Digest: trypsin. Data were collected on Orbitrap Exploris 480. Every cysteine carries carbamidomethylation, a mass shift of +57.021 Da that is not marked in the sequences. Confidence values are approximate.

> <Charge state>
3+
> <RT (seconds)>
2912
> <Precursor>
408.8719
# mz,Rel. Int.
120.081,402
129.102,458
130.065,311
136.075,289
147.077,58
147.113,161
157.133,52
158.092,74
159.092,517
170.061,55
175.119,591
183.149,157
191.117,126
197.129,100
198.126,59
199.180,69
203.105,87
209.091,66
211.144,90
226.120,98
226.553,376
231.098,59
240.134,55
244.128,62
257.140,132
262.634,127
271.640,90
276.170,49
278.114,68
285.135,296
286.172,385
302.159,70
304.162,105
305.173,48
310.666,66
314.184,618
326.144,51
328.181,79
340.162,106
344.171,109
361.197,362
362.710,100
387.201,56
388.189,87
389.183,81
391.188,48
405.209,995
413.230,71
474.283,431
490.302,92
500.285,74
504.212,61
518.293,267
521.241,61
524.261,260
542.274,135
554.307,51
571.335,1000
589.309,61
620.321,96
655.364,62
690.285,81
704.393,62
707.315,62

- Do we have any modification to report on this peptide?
  None to report.

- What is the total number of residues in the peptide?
  9 residues long.

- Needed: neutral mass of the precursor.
  M = (m/z − 1.00728) × 3 = 1223.594 Da.

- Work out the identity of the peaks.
  y1: 175.119
y2: 304.162
y3: 405.209
y3++: 203.105
y4: 518.293
b2: 244.128
b5: 707.315
y1-NH3: 158.092
y3-H2O: 387.201
y4-H2O: 500.285
b2-H2O: 226.120
b3-H2O: 389.183
b4-NH3: 504.212
b5-NH3: 690.285
immonium Y: 136.075
immonium W: 159.092

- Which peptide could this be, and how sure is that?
  DKYNWLTER
ID confidence: high
Further peaks fit a co-eluting peptide: HFKEIPLWR/3 at m/z 409.23, with b2 285.135, y2 361.197, b3 413.230, y3 474.283, b4 542.274, y4 571.335